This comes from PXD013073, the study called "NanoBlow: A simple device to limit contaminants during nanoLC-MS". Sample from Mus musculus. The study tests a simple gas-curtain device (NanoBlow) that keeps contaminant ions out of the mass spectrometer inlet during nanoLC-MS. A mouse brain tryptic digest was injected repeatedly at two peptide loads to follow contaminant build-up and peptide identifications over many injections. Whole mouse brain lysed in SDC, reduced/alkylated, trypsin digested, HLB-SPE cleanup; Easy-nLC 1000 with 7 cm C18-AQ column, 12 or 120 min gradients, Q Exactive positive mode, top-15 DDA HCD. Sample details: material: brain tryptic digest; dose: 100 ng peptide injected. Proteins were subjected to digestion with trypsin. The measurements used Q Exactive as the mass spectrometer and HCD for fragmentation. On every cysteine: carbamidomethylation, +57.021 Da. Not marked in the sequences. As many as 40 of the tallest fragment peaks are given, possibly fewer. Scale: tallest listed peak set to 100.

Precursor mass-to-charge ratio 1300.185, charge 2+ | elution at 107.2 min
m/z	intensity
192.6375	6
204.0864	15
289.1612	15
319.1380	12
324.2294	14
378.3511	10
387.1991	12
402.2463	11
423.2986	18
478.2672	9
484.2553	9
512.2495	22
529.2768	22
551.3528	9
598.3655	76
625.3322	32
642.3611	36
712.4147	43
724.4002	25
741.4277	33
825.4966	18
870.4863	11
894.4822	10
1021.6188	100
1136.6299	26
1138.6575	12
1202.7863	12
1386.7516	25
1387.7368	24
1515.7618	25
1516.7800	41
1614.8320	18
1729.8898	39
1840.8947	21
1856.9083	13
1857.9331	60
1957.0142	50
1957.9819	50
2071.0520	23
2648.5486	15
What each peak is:
- 289.1612: y2
- 402.2463: y3
- 598.3655: y5
- 712.4147: y6
- 825.4966: y7
- 1021.6188: y9
- 1136.6299: y10
- 1386.7516: y12
- 1515.7618: y13
- 1614.8320: y14
- 1729.8898: y15
- 1857.9331: y16
- 1957.0142: y17
- 319.1380: b3
- 529.2768: b5
- 642.3611: b6
- 741.4277: b7
- 1840.8947: y16-NH3
- 512.2495: b5-NH3
- 625.3322: b6-NH3
- 724.4002: b7-NH3
- 324.2294: internal PLL
- 423.2986: internal PLLV
- 551.3528: internal PLLVQ
Match: FGNPLLVQDVESYDPVLNPVLNR selected as M+1
Confidence in the match: probable, 85%
Mods: none; Elemental formula: C118H184N30O36; Backbone bonds with an ion: 15 of 22; Species: Mus musculus; Measured neutral mass: 2598.355 Da (M+1 peak)